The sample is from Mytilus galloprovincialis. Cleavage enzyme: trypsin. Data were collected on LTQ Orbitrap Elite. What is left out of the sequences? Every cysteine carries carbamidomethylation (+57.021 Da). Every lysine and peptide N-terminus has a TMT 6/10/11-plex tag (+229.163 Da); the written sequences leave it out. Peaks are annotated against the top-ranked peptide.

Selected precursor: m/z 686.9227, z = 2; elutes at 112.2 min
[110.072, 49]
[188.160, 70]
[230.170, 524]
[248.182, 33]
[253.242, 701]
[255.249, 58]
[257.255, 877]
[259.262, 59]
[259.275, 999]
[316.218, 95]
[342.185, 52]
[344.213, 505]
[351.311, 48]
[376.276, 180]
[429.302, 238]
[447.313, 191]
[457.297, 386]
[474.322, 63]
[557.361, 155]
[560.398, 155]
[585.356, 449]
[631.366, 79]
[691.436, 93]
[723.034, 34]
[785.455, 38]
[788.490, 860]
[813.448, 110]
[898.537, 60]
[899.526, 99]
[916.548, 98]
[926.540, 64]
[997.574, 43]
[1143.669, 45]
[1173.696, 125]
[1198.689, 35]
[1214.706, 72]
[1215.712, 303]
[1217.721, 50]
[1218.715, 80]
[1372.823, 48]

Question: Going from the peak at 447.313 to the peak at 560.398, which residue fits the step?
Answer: Here the gap is 113.085, a match for leucine or isoleucine (L/I) with its residue mass of 113.084.

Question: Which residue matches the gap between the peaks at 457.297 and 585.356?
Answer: Measured gap 128.059 versus residue mass 128.059: a match to glutamine (Q).

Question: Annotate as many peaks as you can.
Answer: 376.276 is y1, 447.313 is y2, 560.398 is y3, 691.436 is y4, 788.490 is y5, 916.548 is y6, 344.213 is b1, 457.297 is b2, 585.356 is b3, 813.448 is b5, 926.540 is b6, 997.574 is b7, 899.526 is y6-NH3, 316.218 is a1, 429.302 is a2, 557.361 is a3, 785.455 is a5, 898.537 is a6, 342.185 is internal-PML, 230.170 is tag ion

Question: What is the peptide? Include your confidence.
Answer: NLQPMLAK
ID confidence: very high

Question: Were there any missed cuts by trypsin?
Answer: Zero.